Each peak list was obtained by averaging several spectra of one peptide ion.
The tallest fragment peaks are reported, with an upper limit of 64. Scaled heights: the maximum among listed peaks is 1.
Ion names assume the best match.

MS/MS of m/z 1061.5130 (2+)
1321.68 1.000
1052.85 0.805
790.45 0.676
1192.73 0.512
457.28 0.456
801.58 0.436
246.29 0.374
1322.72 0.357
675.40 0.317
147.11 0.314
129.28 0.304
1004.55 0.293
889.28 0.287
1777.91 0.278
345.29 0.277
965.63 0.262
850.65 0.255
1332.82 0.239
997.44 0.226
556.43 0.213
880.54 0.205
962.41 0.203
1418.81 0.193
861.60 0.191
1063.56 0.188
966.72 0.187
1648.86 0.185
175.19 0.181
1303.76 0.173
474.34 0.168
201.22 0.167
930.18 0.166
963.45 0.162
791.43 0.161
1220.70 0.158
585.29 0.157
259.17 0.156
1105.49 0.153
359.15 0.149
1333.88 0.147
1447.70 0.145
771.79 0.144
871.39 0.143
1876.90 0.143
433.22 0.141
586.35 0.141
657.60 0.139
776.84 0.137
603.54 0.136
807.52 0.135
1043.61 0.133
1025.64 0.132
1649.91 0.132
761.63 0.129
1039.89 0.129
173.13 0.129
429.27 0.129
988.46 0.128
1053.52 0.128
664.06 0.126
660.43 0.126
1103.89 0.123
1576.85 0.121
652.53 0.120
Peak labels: y1 +K at 147.11 | y2 +V at 246.29 | y3 +V at 345.29 | y4 +E at 474.34 | y5 +E at 603.54 | y7 +PT at 801.58 | y12 at 1332.82 | y13 +D at 1447.70 | y14 +E at 1576.85 | y17++ +RFL at 997.44 | b3 +ERF at 433.22 | b5 +LE at 675.40 | b6 +D at 790.45 | b7 +A at 861.60 | b8 +T at 962.41 | b9 +T at 1063.56 | b10 +E at 1192.73 | b11 +E at 1321.68 | b12 +P at 1418.81 | b14 +TE at 1648.86 | b15 +E at 1777.91 | b16 +V at 1876.90 | y1-H2O at 129.28 | y4-NH3 at 457.28 | b5-H2O at 657.60 | b11-H2O at 1303.76 | precursor-H2O++ at 1052.85 | b6 isotope at 791.43 | b11 isotope at 1322.72 | y12 isotope at 1333.88 | b14 isotope at 1649.91
Suggested sequence: ERFLEDATTEEPTEEVVK
Conf.: 99%
Next best: -
PTMs: none
Molecular formula: C91H144N22O36
Theoretical neutral mass: 2121.0114 Da
Intensity explained: 63%
Residues the ladder does not order: R2-F3

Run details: The sample derives from Zea mays. These are HCD spectra. MS2 resolution: low (0.5 m/z tolerance).